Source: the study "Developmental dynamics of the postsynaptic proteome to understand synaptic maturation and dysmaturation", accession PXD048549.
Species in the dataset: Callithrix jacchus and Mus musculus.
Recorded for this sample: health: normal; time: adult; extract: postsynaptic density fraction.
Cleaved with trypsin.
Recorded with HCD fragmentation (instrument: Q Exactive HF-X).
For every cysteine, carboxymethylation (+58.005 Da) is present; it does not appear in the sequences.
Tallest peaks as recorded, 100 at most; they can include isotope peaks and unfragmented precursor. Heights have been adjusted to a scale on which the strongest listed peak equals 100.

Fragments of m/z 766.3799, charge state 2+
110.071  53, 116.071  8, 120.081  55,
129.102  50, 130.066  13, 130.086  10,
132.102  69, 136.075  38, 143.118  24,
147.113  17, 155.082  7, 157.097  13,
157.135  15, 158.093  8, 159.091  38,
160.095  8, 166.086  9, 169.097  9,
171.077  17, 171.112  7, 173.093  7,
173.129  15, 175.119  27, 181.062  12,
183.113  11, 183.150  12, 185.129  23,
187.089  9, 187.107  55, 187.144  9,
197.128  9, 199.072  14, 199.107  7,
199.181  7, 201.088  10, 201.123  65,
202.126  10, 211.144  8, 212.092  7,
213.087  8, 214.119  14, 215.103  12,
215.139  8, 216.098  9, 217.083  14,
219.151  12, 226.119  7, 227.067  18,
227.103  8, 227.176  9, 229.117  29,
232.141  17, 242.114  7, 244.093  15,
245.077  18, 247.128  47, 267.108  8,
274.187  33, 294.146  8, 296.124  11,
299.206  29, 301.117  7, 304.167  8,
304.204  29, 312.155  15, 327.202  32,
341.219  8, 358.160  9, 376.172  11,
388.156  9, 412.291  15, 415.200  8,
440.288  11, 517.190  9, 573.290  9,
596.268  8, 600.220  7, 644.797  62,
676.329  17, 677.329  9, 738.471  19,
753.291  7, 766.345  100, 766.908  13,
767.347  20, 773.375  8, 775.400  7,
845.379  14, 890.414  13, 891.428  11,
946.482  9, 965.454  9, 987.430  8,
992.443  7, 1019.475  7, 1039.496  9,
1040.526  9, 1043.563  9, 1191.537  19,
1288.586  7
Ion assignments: y(1) at 132.102 | a(2) at 129.102 | y(2) at 247.128 | b(4) at 327.202 | a(4) at 299.206 | y(2)-H2O at 229.117 | a(5) at 412.291 | b(3) at 214.119 | b(2) at 157.097 | b(5) at 440.288 | y(3) at 376.172 | b(11)-H2O at 1039.496 | y(3)-H2O at 358.160 | y(9)-H2O at 987.430
Peptide: GVGIISEGNETVEDI [high, 99%]
Mods: none | Elemental formula: C64H106N16O27 | Calculated mass: 1530.7413 Da | Matched intensity: 20% | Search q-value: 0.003 | Precursor neutral mass: 1530.745 Da | Specificity: one end was not made by the enzyme